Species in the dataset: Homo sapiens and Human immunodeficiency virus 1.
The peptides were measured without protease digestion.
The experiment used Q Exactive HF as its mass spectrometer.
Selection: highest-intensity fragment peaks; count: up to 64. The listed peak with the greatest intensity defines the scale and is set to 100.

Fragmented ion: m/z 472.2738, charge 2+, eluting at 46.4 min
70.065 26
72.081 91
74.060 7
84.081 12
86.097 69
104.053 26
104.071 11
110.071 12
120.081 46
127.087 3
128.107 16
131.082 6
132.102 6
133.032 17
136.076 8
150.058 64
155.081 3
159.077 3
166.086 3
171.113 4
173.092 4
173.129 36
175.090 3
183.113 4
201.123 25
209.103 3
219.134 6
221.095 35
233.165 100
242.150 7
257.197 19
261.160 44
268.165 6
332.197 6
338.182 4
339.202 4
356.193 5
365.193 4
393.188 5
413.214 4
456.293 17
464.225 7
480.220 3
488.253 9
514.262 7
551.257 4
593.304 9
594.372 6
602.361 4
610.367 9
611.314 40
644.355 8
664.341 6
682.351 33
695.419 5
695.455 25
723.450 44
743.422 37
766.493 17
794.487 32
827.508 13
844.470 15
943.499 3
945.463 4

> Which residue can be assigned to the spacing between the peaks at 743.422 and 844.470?
The observed gap, 101.048, agrees with the residue mass of threonine (T), 101.048.

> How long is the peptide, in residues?
9 residues in total.

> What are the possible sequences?
* VTVRPGLAM (99%)

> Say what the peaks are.
| m/z | ion |
|---|---|
| 70.065 | imm(P) |
| 72.081 | imm(V) |
| 74.060 | imm(T) |
| 86.097 | imm(L/I) |
| 104.053 | imm(M) |
| 127.087 | int. PG-CO |
| 150.058 | y1 |
| 155.081 | int. PG |
| 171.113 | int. GL |
| 173.129 | a2 |
| 183.113 | b2-H2O |
| 201.123 | b2 |
| 221.095 | y2 |
| 242.150 | int. GLA |
| 268.165 | int. PGL |
| 339.202 | int. PGLA |
| 456.293 | b4 |
| 488.253 | y5 |
| 610.367 | b6 |
| 644.355 | y6 |
| 695.455 | a7 |
| 723.450 | b7 |
| 743.422 | y7 |
| 766.493 | a8 |
| 794.487 | b8 |
| 844.470 | y8 |

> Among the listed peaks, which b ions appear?
b2, b4, b6, b7 and b8.

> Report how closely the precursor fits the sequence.
The theoretical value, m/z 472.2733, yields a relative error of +1.0 ppm.

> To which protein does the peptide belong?
D-dopachrome decarboxylase (DDT, P30046, Homo sapiens), residues 40 to 48 (shared; other genes: 1).